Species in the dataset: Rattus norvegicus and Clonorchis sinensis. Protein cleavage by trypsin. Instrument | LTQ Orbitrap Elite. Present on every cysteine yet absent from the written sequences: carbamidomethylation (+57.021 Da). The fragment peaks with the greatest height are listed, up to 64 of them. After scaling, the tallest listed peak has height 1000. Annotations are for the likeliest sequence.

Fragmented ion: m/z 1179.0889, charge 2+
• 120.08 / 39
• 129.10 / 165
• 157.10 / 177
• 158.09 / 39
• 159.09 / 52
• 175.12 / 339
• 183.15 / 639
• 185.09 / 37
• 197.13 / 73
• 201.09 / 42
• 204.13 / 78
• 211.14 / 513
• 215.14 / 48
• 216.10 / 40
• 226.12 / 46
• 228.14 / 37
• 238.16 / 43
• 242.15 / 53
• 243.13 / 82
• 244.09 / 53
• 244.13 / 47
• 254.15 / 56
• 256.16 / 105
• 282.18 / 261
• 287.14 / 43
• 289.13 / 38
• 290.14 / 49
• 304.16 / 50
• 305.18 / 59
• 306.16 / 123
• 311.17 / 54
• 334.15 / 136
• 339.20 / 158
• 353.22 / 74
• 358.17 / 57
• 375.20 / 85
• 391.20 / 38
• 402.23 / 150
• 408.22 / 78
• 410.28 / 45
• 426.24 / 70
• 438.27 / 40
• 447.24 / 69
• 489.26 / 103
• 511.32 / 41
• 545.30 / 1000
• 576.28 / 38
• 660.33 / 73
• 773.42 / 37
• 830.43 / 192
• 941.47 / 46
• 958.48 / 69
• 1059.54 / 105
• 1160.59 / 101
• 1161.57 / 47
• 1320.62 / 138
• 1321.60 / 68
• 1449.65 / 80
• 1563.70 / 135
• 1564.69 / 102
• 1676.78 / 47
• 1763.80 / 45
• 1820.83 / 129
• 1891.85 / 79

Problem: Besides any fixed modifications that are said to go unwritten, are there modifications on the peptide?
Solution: Negative.

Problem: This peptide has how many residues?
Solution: A total of 23 residues.

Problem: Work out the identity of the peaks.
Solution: y1 175.12 | y2 304.16 | y3 375.20 | y5 545.30 | y6 660.33 | y7 773.42 | y8 830.43 | y9 958.48 | y10 1059.54 | y11 1160.59 | y12 1320.62 | y13 1449.65 | y14 1563.70 | y15 1676.78 | y16 1763.80 | y17 1820.83 | y18 1891.85 | b2 157.10 | b3 256.16 | b4 353.22 | y1-NH3 158.09 | y2-NH3 287.14 | y3-NH3 358.17 | y9-NH3 941.47 | b3-H2O 238.16 | a2 129.10 | internal PL-CO 183.15 | internal VP 197.13 | internal AE 201.09 | internal PL 211.14 | internal LAG 242.15 | internal NE 244.09 | internal PLA 282.18 | internal PLAG 339.20

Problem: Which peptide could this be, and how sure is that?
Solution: GVVPLAGSLNECTTQGLDGLAER (99%)

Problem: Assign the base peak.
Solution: m/z 545.30 = y5; the last 5 residues (GLAER), charge 1+.

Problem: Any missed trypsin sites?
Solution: There are none.

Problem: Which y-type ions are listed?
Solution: y1, y2, y3, y5, y6, y7, y8, y9, y10, y11, y12, y13, y14, y15, y16, y17 and y18.

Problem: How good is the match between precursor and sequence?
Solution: m/z calculated: 1179.0919. Resulting error: -2.6 ppm.